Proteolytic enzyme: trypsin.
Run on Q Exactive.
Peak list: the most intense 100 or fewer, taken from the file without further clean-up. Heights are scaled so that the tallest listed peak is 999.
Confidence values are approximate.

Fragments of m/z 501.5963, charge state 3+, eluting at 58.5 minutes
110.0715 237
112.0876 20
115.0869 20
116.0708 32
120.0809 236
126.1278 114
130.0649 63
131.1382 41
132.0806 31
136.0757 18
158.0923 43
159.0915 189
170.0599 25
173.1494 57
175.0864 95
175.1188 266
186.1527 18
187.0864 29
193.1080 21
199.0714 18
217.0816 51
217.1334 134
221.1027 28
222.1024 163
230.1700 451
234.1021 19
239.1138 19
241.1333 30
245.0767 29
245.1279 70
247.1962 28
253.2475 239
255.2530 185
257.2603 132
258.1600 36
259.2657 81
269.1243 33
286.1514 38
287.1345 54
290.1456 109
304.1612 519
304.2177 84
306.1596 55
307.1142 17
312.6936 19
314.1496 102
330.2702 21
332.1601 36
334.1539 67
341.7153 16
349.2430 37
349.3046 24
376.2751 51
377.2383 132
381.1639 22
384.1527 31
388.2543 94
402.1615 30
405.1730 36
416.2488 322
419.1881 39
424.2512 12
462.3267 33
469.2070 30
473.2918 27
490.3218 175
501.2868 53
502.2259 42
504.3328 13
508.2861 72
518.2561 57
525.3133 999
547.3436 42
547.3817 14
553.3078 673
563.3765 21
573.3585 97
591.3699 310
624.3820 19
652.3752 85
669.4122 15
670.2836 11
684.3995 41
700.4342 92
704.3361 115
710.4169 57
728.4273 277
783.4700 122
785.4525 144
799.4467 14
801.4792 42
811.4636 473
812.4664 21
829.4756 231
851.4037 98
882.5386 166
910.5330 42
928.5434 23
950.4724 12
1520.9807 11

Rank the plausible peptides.
[TMT6plex]-WHVFWVDER [99%]

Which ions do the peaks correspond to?
525.3133 = a2+ | 553.3078 = b2+ | 304.1612 = y2+ | 230.1700 = cleaved tag | 416.2488 = b1+ | 175.1188 = y1+ | 110.0715 = imm(H) | 120.0809 = imm(F) | 159.0915 = imm(W) | 704.3361 = y5+ | 126.1278 = tag reporter | 851.4037 = y6+ | 388.2543 = a1+ | 652.3752 = b3+ | 334.1539 = internal-FW | 518.2561 = y4+ | 306.1596 = internal-FW-CO | 287.1345 = y2-NH3+ | 217.0816 = internal-DE-CO | 158.0923 = y1-NH3+ | 131.1382 = tag reporter | 419.1881 = y3+ | 286.1514 = y2-H2O+ | 402.1615 = y3-NH3+ | 245.0767 = internal-DE | 112.0876 = imm(R-NH3) | 624.3820 = a3+ | 799.4467 = b4+ | 950.4724 = y7+

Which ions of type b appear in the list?
b1, b2, b3 and b4.

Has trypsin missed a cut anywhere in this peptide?
It has none.